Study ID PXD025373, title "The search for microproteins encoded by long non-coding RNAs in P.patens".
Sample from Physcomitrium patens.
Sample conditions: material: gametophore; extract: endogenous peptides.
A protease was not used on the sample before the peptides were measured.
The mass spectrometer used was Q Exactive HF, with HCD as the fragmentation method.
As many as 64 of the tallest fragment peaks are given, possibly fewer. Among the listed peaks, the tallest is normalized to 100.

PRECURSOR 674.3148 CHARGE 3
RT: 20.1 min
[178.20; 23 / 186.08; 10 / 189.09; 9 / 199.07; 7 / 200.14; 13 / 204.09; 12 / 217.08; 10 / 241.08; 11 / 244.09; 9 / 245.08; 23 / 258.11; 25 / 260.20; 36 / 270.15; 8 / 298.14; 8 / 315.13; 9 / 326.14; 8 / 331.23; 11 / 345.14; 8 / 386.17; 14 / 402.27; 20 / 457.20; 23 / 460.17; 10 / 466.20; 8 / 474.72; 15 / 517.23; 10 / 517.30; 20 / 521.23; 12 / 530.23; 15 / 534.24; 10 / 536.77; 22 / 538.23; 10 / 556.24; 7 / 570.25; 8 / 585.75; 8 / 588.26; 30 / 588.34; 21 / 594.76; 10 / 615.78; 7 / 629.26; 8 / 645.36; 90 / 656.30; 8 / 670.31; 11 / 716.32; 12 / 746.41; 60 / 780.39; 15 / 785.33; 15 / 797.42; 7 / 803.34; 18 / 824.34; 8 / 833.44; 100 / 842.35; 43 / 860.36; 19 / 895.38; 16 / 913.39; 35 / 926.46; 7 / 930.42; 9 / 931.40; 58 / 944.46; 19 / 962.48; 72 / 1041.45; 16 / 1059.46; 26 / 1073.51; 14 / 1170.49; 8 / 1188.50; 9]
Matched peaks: ST internal = 189.09, AK internal = 200.14, a2+ = 217.08, DGA internal = 244.09, b2+ = 245.08, QE internal = 258.11, y2+ = 260.20, GADA internal = 315.13, b3-H2O+ = 326.14, y3+ = 331.23, QES internal = 345.14, GAQE internal = 386.17, y4+ = 402.27, b9-H2O++ = 457.20, b9++ = 466.20, y5+ = 517.30, b10-H2O++ = 521.23, b10++ = 530.23, y11-H2O++ = 536.77, b11-H2O++ = 585.75, y6+ = 588.34, b11++ = 594.76, b12-H2O++ = 629.26, y7+ = 645.36, b6-H2O+ = 670.31, y8+ = 746.41, b7-H2O+ = 785.33, b7+ = 803.34, y9+ = 833.44, b8-H2O+ = 842.35, b8+ = 860.36, b9-H2O+ = 913.39, b9+ = 931.40, y10-H2O+ = 944.46, y10+ = 962.48, b10-H2O+ = 1041.45, b10+ = 1059.46, y11-NH3+ = 1073.51, b11-H2O+ = 1170.49, b11+ = 1188.50
Peptide: EDVKSEDGAQESTGADAAKI - secure
Chemical formula: C81H133N23O37 | Monoisotopic mass: 2019.9233 Da | Mass error: -0.3 ppm | Cleavages seen: 13 of 19 | From protein: CS domain-containing protein (LOC112290624, A0A2K1JKL0) | Position in protein: 186-205 | Taxon: Physcomitrium patens | Residues whose order the peaks leave open: E1-D2, V3-D7, K19-I20